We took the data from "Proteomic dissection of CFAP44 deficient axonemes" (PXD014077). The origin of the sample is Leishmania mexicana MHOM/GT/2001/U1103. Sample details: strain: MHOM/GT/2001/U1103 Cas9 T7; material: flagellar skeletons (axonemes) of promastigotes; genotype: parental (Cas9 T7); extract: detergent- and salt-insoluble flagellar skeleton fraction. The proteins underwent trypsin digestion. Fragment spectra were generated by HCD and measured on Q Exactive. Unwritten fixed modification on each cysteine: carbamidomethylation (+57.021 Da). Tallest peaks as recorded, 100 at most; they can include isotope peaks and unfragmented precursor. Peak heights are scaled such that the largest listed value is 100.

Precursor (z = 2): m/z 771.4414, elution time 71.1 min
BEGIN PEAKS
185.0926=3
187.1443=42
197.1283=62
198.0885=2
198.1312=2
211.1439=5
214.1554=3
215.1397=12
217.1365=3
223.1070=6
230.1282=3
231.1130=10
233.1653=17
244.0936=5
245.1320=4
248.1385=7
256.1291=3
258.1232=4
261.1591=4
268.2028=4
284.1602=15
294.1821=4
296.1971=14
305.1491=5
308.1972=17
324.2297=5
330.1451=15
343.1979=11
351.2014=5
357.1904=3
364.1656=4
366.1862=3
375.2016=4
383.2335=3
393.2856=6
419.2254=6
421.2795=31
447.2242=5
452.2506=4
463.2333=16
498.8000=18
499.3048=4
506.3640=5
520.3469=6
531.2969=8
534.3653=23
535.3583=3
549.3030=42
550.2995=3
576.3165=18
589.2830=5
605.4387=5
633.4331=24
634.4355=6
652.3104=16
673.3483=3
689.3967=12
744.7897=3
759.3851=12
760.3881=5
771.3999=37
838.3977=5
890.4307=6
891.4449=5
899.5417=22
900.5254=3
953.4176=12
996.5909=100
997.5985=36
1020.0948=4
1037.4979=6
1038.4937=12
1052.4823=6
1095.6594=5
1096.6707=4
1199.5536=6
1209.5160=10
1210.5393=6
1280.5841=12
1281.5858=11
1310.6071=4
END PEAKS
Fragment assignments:
y_3: 364.1656
y_4: 463.2333
y_5: 576.3165
y_6: 689.3967
y_8: 899.5417
y_9: 996.5909
y_9++: 498.8000
y_10: 1095.6594
b_4: 447.2242
b_3-H2O: 330.1451
a_2: 223.1070
a_4: 419.2254
internal-SPV: 284.1602
internal-VPP: 294.1821
internal-PVV: 296.1971
internal-PPL: 308.1972
internal-PLI: 324.2297
internal-PPLI: 421.2795
internal-PPLIL: 534.3653
internal-PPLILV: 633.4331
y_9++ iso1: 499.3048
internal-PPLILV iso1: 634.4355
y_9 iso1: 997.5985
y_10 iso1: 1096.6707
Best hit: YSPVVPPLILVGCK
Assignment confidence: 99%
Next best: none in contention
Monoisotopic mass: 1540.8687 Da | Precursor error: -0.3 ppm | Matched intensity: 45% | Bond coverage: 7 of 13 | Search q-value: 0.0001 | Measured neutral mass: 1540.868 Da
Probably co-isolated: IFAGDFMGINWNR (2+, m/z 770.87): b_2 261.1591, y_4 589.2830, y_6 759.3851, y_7 890.4307, y_8 1037.4979, y_11 1280.5841